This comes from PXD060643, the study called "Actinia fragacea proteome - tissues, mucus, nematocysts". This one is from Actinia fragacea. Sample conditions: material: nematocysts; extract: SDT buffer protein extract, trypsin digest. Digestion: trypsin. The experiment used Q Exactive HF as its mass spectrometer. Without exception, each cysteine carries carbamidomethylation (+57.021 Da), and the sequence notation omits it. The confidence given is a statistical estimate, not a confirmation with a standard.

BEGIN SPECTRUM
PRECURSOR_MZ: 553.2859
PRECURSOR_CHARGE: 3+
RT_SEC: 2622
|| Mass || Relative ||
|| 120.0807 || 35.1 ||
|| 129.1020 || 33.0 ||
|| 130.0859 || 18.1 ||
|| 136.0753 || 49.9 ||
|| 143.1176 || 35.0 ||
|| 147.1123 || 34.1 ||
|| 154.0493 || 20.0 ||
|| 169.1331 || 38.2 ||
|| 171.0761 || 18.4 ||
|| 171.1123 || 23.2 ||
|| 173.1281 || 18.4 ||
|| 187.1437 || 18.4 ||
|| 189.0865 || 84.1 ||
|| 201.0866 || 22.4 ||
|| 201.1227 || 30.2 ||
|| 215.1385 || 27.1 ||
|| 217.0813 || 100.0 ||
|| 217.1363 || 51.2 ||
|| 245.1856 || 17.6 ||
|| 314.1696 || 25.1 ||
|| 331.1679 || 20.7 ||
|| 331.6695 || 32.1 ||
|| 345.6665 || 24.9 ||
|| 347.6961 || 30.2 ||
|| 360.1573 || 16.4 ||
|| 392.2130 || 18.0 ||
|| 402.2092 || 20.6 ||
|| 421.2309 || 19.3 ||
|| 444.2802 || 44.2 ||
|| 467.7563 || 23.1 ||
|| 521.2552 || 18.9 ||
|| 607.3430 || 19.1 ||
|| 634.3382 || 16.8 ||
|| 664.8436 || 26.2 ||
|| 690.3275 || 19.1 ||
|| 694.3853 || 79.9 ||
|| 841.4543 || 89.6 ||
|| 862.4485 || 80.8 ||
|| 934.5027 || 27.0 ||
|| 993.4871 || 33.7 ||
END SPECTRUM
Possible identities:
- SEITGSLEPHYPSIK - 90%
Modifications: none
Elemental formula: C74H116N18O25
Theoretical neutral mass: 1656.8359 Da
Explained intensity: 38%
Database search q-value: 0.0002
From protein: Anoctamin (LOC116299980, A0A6P8I7M1)
Order not fixed by the main ion series: S1-E2, T4-E8, P9-H10, P12-I14
Assignments:
217.0813	b2
841.4543	y7
189.0865	a2
136.0753	Y immonium
444.2802	y4
147.1123	y1
129.1020	y1-H2O
664.8436	y12++
421.2309	y7++
607.3430	y5
130.0859	y1-NH3